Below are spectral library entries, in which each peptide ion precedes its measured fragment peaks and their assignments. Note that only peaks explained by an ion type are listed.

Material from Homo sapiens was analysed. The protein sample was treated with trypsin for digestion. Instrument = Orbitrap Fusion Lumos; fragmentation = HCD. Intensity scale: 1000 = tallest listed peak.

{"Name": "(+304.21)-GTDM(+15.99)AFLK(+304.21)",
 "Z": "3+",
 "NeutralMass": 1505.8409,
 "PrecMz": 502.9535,
 "msms": [[943.452, 71, "b6"], [915.458, 28, "a6"], [879.454, 34, "b6-CH4SO"], [796.384, 597, "b5"], [782.510, 43, "y4"], [768.389, 149, "a5"], [732.385, 173, "b5-CH4SO"], [725.347, 421, "b4"], [711.473, 175, "y3"], [661.348, 104, "b4-CH4SO"], [578.311, 915, "b3"], [564.405, 899, "y2"], [560.301, 47, "b3-H2O"], [463.284, 104, "b2"], [451.321, 1000, "y1"], [445.274, 35, "b2-H2O"], [362.236, 82, "b1"], [305.214, 60, "cleaved tag"], [282.706, 31, "y2²⁺"], [263.070, 38, "int(DM(+15.99))"], [120.081, 888, "Imm-F"]]}
Estimated probability: 0.99

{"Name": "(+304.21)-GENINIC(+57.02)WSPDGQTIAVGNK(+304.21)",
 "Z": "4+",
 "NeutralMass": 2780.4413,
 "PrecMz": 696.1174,
 "msms": [[1378.673, 95, "b9"], [1361.649, 41, "b9-NH3"], [1291.642, 57, "b8"], [1105.562, 187, "b7"], [1088.536, 51, "b7-NH3"], [1006.621, 63, "y7"], [945.532, 356, "b6"], [917.539, 47, "a6"], [905.574, 78, "y6"], [832.449, 719, "b5"], [804.453, 44, "a5"], [792.490, 382, "y5"], [721.453, 297, "y4"], [718.406, 354, "b4"], [702.394, 73, "y11²⁺"], [690.411, 71, "a4"], [622.385, 1000, "y3"], [605.358, 77, "y3-NH3"], [605.322, 608, "b3"], [565.364, 255, "y2"], [499.215, 59, "int(PDGQT)"], [491.279, 82, "b2"], [473.270, 141, "b2-H2O"], [451.321, 345, "y1"], [434.149, 53, "int(C(+57.02)WS)"], [398.167, 177, "int(PDGQ)"], [362.236, 46, "b1"], [347.118, 53, "int(C(+57.02)W)"], [319.123, 43, "int(C(+57.02)W-CO)"], [305.215, 110, "cleaved tag"], [287.135, 66, "int(GQT)"], [228.134, 65, "int(NI)"], [213.087, 56, "int(PD)"], [200.139, 43, "int(NI-CO)"], [159.092, 209, "Imm-W"]]}
Estimated probability: 0.99

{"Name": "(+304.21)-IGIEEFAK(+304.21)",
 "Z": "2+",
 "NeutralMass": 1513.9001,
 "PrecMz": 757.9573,
 "msms": [[1097.615, 331, "y7"], [1064.592, 152, "b7"], [993.556, 151, "b6"], [927.507, 218, "y5"], [846.489, 265, "b5"], [749.449, 200, "precursor-NH3²⁺"], [717.446, 251, "b4"], [669.426, 241, "y3"], [588.404, 390, "b3"], [560.408, 146, "a3"], [522.356, 305, "y2"], [475.320, 361, "b2"], [451.320, 1000, "y1"], [418.298, 902, "b1"], [390.303, 368, "a1"], [305.214, 745, "cleaved tag"], [120.081, 148, "Imm-F"]]}
Estimated probability: 0.99

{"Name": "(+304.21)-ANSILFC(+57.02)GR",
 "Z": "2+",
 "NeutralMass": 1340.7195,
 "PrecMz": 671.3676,
 "msms": [[966.484, 577, "y8"], [950.565, 360, "b6"], [949.456, 124, "y8-NH3"], [852.441, 213, "y7"], [803.495, 1000, "b5"], [765.408, 133, "y6"], [690.411, 781, "b4"], [662.855, 296, "precursor-NH3²⁺"], [662.417, 201, "a4"], [662.363, 133, "precursor-H2O²⁺"], [652.324, 279, "y5"], [635.298, 129, "y5-NH3"], [577.327, 468, "b3"], [539.240, 181, "y4"], [522.213, 173, "y4-NH3"], [490.295, 155, "b2"], [392.171, 152, "y3"], [376.252, 336, "b1"], [375.145, 364, "y3-NH3"], [348.257, 154, "a1"], [305.214, 230, "cleaved tag"], [232.140, 176, "y2"], [175.119, 389, "y1"], [158.092, 144, "y1-NH3"], [120.081, 267, "Imm-F"]]}
Estimated probability: 0.99